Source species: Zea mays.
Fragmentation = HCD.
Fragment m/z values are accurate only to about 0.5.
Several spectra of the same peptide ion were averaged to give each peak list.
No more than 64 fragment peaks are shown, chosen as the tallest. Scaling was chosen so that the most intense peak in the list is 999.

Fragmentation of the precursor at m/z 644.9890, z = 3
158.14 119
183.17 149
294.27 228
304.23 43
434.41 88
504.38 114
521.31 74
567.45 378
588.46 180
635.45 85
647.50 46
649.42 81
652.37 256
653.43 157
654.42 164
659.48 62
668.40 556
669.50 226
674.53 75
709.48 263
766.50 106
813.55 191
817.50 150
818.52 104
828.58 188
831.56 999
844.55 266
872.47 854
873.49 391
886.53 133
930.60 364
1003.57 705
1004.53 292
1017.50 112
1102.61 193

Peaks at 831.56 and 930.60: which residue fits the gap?
The gap is 99.04, which matches valine (V), residue mass 99.07.

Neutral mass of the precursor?
1931.945 Da, the result of (m/z minus 1.00728) times 3.

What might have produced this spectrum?
GVLHTSGGYMVYTATTFK (confident)

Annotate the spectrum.
y2 = 294.27, y5 = 567.45, b7-NH3 = 635.45, b7 = 652.37, y6 = 668.40, y6 isotope = 669.50, b8 = 709.48, y7-H2O = 813.55, y7 = 831.56, b9 = 872.47, b9 isotope = 873.49, y8 = 930.60, b10 = 1003.57, b10 isotope = 1004.53, b11 = 1102.61